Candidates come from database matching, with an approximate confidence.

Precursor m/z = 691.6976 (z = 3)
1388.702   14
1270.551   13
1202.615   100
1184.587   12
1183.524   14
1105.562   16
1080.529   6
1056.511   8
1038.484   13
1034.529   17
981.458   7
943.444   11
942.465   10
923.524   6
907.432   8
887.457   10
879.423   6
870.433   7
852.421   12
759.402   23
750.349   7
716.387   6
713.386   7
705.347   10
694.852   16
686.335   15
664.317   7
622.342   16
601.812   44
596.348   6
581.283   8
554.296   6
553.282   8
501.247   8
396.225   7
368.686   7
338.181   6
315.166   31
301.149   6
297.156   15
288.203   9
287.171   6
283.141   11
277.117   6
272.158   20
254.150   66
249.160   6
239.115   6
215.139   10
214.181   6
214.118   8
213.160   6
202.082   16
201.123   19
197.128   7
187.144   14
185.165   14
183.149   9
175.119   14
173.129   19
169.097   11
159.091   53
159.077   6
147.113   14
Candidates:
* ASLVNSLWPAFQHTSSSLK	99%
Modifications: none
Chemical formula: C94H145N25O28
Precursor error: +0.9 ppm
Share of listed intensity explained: 69%
Backbone bonds with an ion: 10 of 18
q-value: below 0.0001
Source protein: Endonuclease/exonuclease/phosphatase domain-containing protein (DPMN_046475, A0A9D4D6V4)
Location: 947-965
Protein's organism: Dreissena polymorpha
Neutral mass: 2072.071 Da
Order not fixed by the main ion series: A1-S2, V4-L7, T14-L18
Interpreted peaks: y1 147.11 | y6 622.34 | y7 759.40 | y8 887.46 | y9 1034.53 | y10 1105.56 | y10 2+ 553.28 | y11 1202.62 | y11 2+ 601.81 | y12 1388.70 | y12 2+ 694.85 | b2 159.08 | b3 272.16 | y8-NH3 870.43 | y12-NH3 2+ 686.34 | b3-H2O 254.15 | b6-H2O 554.30 | internal PA 169.10 | internal SL-CO 173.13 | internal LV-CO 185.17 | internal SL 201.12 | internal NS 202.08 | internal LV 213.16 | internal VN 214.12 | internal HT 239.12 | internal VNS-H2O 283.14 | internal NSL-H2O 297.16 | internal VNS 301.15 | internal NSL 315.17 | internal NSLW 501.25 | internal PAFQH 581.28 | imm W 159.09

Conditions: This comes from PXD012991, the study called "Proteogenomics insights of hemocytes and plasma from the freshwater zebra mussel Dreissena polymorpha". The sample is from Dreissena polymorpha. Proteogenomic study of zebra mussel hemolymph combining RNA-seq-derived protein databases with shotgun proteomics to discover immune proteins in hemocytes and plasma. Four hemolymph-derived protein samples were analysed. The sample was digested using trypsin. Measurements were performed with Q Exactive as the instrument.